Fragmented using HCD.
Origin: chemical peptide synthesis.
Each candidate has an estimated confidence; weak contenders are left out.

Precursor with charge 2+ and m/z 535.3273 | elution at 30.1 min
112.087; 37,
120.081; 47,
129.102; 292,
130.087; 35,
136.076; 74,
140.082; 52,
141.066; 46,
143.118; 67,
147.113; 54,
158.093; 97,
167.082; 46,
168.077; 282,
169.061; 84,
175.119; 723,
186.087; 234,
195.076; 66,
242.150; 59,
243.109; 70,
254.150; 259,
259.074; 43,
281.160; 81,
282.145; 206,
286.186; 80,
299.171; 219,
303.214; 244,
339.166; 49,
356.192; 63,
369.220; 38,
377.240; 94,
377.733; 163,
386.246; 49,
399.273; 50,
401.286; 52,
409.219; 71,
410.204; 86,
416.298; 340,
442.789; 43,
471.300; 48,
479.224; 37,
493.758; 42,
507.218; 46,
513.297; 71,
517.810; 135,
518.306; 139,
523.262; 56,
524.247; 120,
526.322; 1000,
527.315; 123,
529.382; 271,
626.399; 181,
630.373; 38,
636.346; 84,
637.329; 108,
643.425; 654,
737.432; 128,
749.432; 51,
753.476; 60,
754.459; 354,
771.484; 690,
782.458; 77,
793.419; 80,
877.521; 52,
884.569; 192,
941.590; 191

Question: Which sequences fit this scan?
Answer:
1. QGIQNLLKR, probability 99%

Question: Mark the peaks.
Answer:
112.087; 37 immonium R-NH3,
120.081; 47 none,
129.102; 292 none,
130.087; 35 none,
136.076; 74 none,
140.082; 52 none,
141.066; 46 none,
143.118; 67 none,
147.113; 54 none,
158.093; 97 a2,
167.082; 46 none,
168.077; 282 b2-H2O,
169.061; 84 b2-NH3,
175.119; 723 y1,
186.087; 234 b2,
195.076; 66 none,
242.150; 59 IQ internal,
243.109; 70 QN internal,
254.150; 259 none,
259.074; 43 none,
281.160; 81 b3-H2O,
282.145; 206 b3-NH3,
286.186; 80 y2-NH3,
299.171; 219 b3,
303.214; 244 y2,
339.166; 49 none,
356.192; 63 IQN internal,
369.220; 38 none,
377.240; 94 none,
377.733; 163 y6-NH3²⁺,
386.246; 49 y6²⁺,
399.273; 50 y3-NH3,
401.286; 52 none,
409.219; 71 b4-H2O,
410.204; 86 b4-NH3,
416.298; 340 y3,
442.789; 43 y7²⁺,
471.300; 48 y8²⁺,
479.224; 37 none,
493.758; 42 none,
507.218; 46 none,
513.297; 71 none,
517.810; 135 none,
518.306; 139 none,
523.262; 56 b5-H2O,
524.247; 120 b5-NH3,
526.322; 1000 precursor-H2O²⁺,
527.315; 123 none,
529.382; 271 y4,
626.399; 181 y5-NH3,
630.373; 38 none,
636.346; 84 b6-H2O,
637.329; 108 b6-NH3,
643.425; 654 y5,
737.432; 128 none,
749.432; 51 b7-H2O,
753.476; 60 none,
754.459; 354 y6-NH3,
771.484; 690 y6,
782.458; 77 none,
793.419; 80 none,
877.521; 52 b8-H2O,
884.569; 192 y7,
941.590; 191 y8

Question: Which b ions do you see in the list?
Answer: b2 and b3.

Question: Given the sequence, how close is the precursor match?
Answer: Compared with the calculated m/z (535.3275), the error amounts to -0.3 ppm.

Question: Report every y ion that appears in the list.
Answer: y1, y2, y3, y4, y5, y6, y7 and y8.

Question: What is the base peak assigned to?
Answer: The annotation at m/z 526.322 is precursor-H2O²⁺, which stands for the whole peptide after loss of water.